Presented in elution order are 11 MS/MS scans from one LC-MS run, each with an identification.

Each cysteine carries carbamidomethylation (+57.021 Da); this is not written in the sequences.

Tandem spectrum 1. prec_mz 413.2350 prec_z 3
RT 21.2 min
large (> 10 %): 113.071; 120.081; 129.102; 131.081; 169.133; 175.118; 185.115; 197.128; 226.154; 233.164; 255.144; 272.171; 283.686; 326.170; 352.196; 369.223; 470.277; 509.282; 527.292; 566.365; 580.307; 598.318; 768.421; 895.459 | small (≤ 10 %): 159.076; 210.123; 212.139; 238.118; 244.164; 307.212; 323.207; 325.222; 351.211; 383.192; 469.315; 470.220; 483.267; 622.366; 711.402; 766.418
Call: KPVEGSLGTPPR, secure
Monoisotopic mass: 1236.6826 Da | Precursor error: +0.4 ppm
Peak assignments:
- y1, 175.118
- y2, 272.171
- y3, 369.223
- y3^2+, 185.115
- y5, 527.292
- b2, 226.154
- b3, 325.222
- b6, 598.318
- b7, 711.402
- b8, 768.421
- y2-NH3, 255.144
- y3-H2O, 351.211
- y3-NH3, 352.196
- y5-H2O, 509.282
- y6-H2O, 622.366
- y8-H2O, 766.418
- y9-H2O, 895.459
- b3-H2O, 307.212
- b6-H2O, 580.307
- int GT-CO, 131.081
- int GT, 159.076
- int PV-CO, 169.133
- int PV, 197.128
- int PVE, 326.170
- int PVEG, 383.192
- int PVEGS, 470.220

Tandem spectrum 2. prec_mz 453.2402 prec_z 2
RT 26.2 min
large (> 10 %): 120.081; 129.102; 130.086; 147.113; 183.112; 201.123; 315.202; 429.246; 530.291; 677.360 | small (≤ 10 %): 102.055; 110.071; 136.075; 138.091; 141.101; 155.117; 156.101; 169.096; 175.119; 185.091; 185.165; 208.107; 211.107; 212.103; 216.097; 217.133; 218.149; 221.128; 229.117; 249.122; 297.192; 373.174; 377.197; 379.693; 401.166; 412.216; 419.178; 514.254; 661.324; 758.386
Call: EVFTNPAK, secure
Monoisotopic mass: 904.4654 Da | Precursor error: +0.5 ppm
Peak assignments:
- y1, 147.113
- y2, 218.149
- y3, 315.202
- y4, 429.246
- y5, 530.291
- y6, 677.360
- b2, 229.117
- y1-H2O, 129.102
- y1-NH3, 130.086
- y3-H2O, 297.192
- y4-NH3, 412.216
- b2-H2O, 211.107
- a1, 102.055
- a2, 201.123
- int PA-CO, 141.101
- int PA, 169.096
- int NP, 212.103
- int TN, 216.097
- int FT-CO, 221.128
- int FT, 249.122
- immonium F, 120.081

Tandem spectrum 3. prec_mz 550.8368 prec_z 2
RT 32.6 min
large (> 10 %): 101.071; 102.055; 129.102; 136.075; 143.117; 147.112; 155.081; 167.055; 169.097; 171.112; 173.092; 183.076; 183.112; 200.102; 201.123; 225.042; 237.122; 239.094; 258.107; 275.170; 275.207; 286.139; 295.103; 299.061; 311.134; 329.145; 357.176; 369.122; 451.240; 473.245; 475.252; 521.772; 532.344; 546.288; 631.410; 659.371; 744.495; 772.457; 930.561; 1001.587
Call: VADAIVSAVKK, secure
Monoisotopic mass: 1099.6601 Da | Precursor error: -1.0 ppm
Peak assignments:
- y1, 147.112
- y2, 275.207
- y5, 532.344
- y6, 631.410
- y7, 744.495
- y9, 930.561
- y10, 1001.587
- b2, 171.112
- b3, 286.139
- b4, 357.176
- y1-H2O, 129.102
- a2, 143.117
- int ADA, 258.107

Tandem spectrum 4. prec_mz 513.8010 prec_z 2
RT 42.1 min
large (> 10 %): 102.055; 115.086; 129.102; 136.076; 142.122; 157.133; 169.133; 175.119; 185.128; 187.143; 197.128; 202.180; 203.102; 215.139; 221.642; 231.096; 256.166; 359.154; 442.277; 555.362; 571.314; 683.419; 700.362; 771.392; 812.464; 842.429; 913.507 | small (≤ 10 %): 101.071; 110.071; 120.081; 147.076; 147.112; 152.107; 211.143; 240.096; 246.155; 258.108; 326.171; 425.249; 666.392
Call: LTEQLPVAR, secure
Monoisotopic mass: 1025.5869 Da | Precursor error: +0.5 ppm
Peak assignments:
- y1, 175.119
- y2, 246.155
- y4, 442.277
- y4^2+, 221.642
- y5, 555.362
- y6, 683.419
- y7, 812.464
- y8, 913.507
- b2, 215.139
- y4-NH3, 425.249
- y6-NH3, 666.392
- b2-H2O, 197.128
- b3-H2O, 326.171
- a2, 187.143
- int LP, 211.143
- int EQ-H2O, 240.096
- int EQ, 258.108
- int TEQ, 359.154
- immonium Q, 101.071
- immonium E, 102.055
Probable co-eluting peptide: LAAAEARLPD/2 at m/z 513.78, with b2 185.128, y2 231.096, b3 256.166, y5 571.314, y6 700.362, y8 842.429

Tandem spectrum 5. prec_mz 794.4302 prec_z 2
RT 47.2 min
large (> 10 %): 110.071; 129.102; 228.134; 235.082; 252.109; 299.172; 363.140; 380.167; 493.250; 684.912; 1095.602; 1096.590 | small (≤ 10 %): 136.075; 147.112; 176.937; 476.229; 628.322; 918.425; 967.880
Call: NHQLPPVGDVTSPVK, probable
Monoisotopic mass: 1586.8417 Da | Precursor error: +2.6 ppm
Peak assignments:
- y1, 147.112
- y11, 1095.602
- b2, 252.109
- b3, 380.167
- b4, 493.250
- y1-H2O, 129.102
- b2-NH3, 235.082
- b3-NH3, 363.140
- b4-NH3, 476.229
- immonium H, 110.071

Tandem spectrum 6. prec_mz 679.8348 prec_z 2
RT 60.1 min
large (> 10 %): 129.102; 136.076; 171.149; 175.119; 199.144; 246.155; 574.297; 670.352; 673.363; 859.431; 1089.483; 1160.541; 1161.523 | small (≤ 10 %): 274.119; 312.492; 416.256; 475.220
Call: VVADDWVVNDAR, probable
Monoisotopic mass: 1357.6626 Da | Precursor error: -5.6 ppm
Peak assignments:
- y1, 175.119
- y2, 246.155
- y4, 475.220
- y5, 574.297
- y6, 673.363
- y7, 859.431
- y9, 1089.483
- y10, 1160.541
- b2, 199.144
- a2, 171.149

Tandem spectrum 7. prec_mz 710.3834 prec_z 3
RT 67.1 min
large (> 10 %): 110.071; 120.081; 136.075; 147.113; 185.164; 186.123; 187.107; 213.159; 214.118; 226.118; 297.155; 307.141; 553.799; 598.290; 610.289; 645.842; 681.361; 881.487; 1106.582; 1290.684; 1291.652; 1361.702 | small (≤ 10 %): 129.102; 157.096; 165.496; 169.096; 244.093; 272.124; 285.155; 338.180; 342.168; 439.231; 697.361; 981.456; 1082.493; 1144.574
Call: LVADGVNVAPSPQALVHAQDK, probable
Monoisotopic mass: 2128.1277 Da | Precursor error: +0.3 ppm
Peak assignments:
- y1, 147.113
- y5, 598.290
- y6, 697.361
- y8, 881.487
- y10, 1106.582
- y10^2+, 553.799
- y12, 1290.684
- y12^2+, 645.842
- y13, 1361.702
- y13^2+, 681.361
- b2, 213.159
- y1-H2O, 129.102
- a2, 185.164
- int GV, 157.096
- int AP, 169.096
- int VN-CO, 186.123
- int VN, 214.118
- int PQ, 226.118
- int QD, 244.093
- int DGV, 272.124
- int NVA, 285.155
- int PQA, 297.155
- immonium H, 110.071

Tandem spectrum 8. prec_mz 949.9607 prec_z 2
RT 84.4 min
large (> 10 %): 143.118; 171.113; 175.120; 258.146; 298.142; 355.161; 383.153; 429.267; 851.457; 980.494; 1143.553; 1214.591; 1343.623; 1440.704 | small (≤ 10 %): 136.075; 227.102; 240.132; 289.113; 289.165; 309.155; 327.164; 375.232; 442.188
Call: AVSSNPEAYEYLAESIR, secure
Monoisotopic mass: 1897.9058 Da | Precursor error: +0.6 ppm
Peak assignments:
- y1, 175.120
- y3, 375.232
- y7, 851.457
- y8, 980.494
- y9, 1143.553
- y10, 1214.591
- y11, 1343.623
- y12, 1440.704
- b2, 171.113
- b3, 258.146
- b3-H2O, 240.132
- b4-H2O, 327.164
- b5-NH3, 442.188
- a2, 143.118
- int PE, 227.102
- int SSN, 289.113
- immonium Y, 136.075

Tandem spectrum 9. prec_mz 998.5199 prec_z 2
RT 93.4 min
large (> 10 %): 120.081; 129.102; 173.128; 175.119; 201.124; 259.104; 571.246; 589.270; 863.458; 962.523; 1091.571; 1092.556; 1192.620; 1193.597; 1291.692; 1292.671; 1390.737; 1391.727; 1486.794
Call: TVSNGFVVTEVPITFTER, probable
Monoisotopic mass: 1995.0313 Da | Precursor error: -3.0 ppm
Peak assignments:
- y1, 175.119
- y7, 863.458
- y8, 962.523
- y9, 1091.571
- y10, 1192.620
- y11, 1291.692
- y12, 1390.737
- b2, 201.124
- b6-NH3, 589.270
- a2, 173.128
- int SNG, 259.104
- immonium F, 120.081

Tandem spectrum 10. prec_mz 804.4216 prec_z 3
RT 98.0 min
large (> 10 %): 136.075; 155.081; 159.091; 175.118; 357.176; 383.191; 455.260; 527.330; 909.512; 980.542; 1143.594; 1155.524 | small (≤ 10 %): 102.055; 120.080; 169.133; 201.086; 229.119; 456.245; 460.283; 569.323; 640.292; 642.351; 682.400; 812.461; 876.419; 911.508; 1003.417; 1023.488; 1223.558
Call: VEGAVLLDDQDIYAPGIDPVGVR, secure
Monoisotopic mass: 2410.2380 Da | Precursor error: +2.1 ppm
Peak assignments:
- y1, 175.118
- y5, 527.330
- y6, 642.351
- y8, 812.461
- y9, 909.512
- y9^2+, 455.260
- y10, 980.542
- y11, 1143.594
- b2, 229.119
- b4, 357.176
- b5, 456.245
- b6, 569.323
- b7, 682.400
- b10-NH3, 1023.488
- int PG, 155.081
- int PGID, 383.191
- immonium E, 102.055
- immonium Y, 136.075

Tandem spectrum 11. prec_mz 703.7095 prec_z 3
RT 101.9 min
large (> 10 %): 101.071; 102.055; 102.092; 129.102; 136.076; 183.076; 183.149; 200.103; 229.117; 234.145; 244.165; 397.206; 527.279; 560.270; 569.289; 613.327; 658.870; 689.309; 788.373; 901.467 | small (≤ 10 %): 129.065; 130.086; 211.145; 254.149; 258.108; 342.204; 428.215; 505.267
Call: AQIDVPLTEQLIVEYYSK, secure
Monoisotopic mass: 2108.1041 Da | Precursor error: +1.2 ppm
Peak assignments:
- y2, 234.145
- y3, 397.206
- y4, 560.270
- y5, 689.309
- y6, 788.373
- y7, 901.467
- b2, 200.103
- b4, 428.215
- b5, 527.279
- y1-H2O, 129.102
- y1-NH3, 130.086
- b2-NH3, 183.076
- int PL-CO, 183.149
- int PL, 211.145
- int ID, 229.117
- int EQ, 258.108
- int IVE, 342.204
- int IVEY, 505.267
- int PLTEQ, 569.289
- immonium Q, 101.071
- immonium E, 102.055
- immonium Y, 136.076

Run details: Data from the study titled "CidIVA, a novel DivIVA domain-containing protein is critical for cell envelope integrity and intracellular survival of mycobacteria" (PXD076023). The study examines the function of DivIVA-domain proteins of Mycobacterium smegmatis, here the interaction partners of Msm5083 in lipid biogenesis. Anti-FLAG immunoprecipitates from a strain expressing 3XFLAG-tagged Msm5083 and from a control strain carrying the empty 3XFLAG vector, both grown 12 h, were compared in four biological replicates each. Conditions of this sample: organism: Mycobacterium smegmatis; material: cell lysate immunoprecipitate; treatment: anti-FLAG pull-down; time: 12 h growth. Digested with trypsin. Peptides were fragmented with HCD and the spectra were recorded on orbitrap.